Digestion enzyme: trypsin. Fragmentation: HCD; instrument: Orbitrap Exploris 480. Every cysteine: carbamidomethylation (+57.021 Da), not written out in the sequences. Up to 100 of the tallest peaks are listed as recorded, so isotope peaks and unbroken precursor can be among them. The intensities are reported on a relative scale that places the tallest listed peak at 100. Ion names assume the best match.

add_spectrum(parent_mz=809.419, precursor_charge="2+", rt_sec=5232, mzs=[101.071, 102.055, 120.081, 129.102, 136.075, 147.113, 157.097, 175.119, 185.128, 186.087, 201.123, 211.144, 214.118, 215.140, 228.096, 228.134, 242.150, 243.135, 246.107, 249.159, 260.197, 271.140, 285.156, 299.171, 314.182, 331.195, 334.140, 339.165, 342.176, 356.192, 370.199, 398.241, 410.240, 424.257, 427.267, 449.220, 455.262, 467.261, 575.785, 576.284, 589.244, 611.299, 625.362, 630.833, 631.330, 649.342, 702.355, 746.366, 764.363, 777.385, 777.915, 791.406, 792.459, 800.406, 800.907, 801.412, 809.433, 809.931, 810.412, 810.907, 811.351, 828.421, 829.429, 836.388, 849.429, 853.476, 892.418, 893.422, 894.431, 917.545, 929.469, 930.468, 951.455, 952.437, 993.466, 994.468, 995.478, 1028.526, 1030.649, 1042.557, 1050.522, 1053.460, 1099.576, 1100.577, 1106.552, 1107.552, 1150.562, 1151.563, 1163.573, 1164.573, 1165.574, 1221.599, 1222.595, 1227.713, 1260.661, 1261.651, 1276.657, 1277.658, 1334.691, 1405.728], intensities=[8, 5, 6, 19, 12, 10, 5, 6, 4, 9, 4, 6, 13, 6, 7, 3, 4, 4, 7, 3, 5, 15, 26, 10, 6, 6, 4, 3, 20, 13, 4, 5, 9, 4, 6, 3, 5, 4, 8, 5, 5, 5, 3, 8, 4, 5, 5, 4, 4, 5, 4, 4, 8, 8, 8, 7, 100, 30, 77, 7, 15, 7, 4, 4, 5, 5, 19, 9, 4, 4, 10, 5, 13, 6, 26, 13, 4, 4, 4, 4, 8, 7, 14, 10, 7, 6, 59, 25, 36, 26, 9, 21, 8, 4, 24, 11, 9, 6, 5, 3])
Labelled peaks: 175.12 -> y1 +R, 764.36 -> y6, 892.42 -> y8 +GA, 993.47 -> y9 +T, 1106.55 -> y10 +L, 1163.57 -> y11 +G, 1276.66 -> y12 +L, 157.10 -> b2 +GV, 271.14 -> b3 +N, 342.18 -> b4 +A, 455.26 -> b5 +L, 625.36 -> b7 +GL, 828.42 -> y8-CH4SO, 929.47 -> y9-CH4SO, 1042.56 -> y10-CH4SO, 1099.58 -> y11-CH4SO, 129.10 -> a2, 314.18 -> a4, 427.27 -> a5, 800.41 -> precursor-H2O^2, 242.15 -> ALG internal, 285.16 -> VNA internal, 299.17 -> NAL internal, 356.19 -> NALG internal, 398.24 -> VNAL internal, 800.91 -> precursor-H2O^2+i, 801.41 -> precursor-H2O^2+2i, 829.43 -> y8-CH4SO+i, 893.42 -> y8+i, 894.43 -> y8+2i, 930.47 -> y9-CH4SO+i, 994.47 -> y9+i, 995.48 -> y9+2i, 1100.58 -> y11-CH4SO+i, 1107.55 -> y10+i, 1164.57 -> y11+i, 1165.57 -> y11+2i, 1277.66 -> y12+i
Suggested sequence: GVNALGLTGADM[+15.9949]DVIR (0.99)
Elemental formula: C67H116N20O24S | Theoretical neutral mass: 1616.8192 Da | Bond coverage: 9 of 15 | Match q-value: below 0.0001 | Taxon: Bacteroides intestinalis | Precursor neutral mass: 1616.823 Da | Order not shown by the fragments: G1-V2, G9-A10, D11-I15